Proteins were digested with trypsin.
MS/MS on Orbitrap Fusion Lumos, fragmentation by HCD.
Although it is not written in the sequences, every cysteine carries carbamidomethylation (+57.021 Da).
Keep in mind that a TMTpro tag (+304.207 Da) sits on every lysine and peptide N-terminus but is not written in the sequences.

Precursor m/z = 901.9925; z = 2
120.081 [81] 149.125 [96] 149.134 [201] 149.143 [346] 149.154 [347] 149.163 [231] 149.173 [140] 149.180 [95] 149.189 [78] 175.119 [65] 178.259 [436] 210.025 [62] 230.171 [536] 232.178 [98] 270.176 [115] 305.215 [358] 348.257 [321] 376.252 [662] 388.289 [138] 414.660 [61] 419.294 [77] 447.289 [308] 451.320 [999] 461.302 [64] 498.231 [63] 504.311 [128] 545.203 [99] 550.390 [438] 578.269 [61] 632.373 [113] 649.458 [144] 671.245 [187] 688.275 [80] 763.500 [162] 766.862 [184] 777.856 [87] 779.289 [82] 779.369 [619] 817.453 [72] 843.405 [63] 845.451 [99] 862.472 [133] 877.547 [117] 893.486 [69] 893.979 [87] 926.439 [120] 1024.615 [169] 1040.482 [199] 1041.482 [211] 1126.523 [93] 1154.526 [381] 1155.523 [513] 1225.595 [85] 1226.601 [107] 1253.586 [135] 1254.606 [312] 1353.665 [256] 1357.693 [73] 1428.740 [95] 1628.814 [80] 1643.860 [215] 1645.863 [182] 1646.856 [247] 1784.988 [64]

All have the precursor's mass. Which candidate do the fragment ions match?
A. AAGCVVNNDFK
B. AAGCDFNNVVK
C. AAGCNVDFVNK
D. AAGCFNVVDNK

B. Matched ions (b and y): 5 for A, 14 for B, 4 for C and 4 for D.

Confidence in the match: 99%
Fragment annotation:
451.320: y1
550.390: y2
649.458: y3
763.500: y4
877.547: y5
1024.615: y6
376.252: b1
447.289: b2
504.311: b3
779.369: b5
926.439: b6
1040.482: b7
1154.526: b8
1253.586: b9
348.257: a1
419.294: a2
1126.523: a8
1225.595: a9
893.486: parent-17^2
120.081: immonium F
305.215: tag ion
1041.482: b7 iso1
1155.523: b8 iso1
1226.601: a9 iso1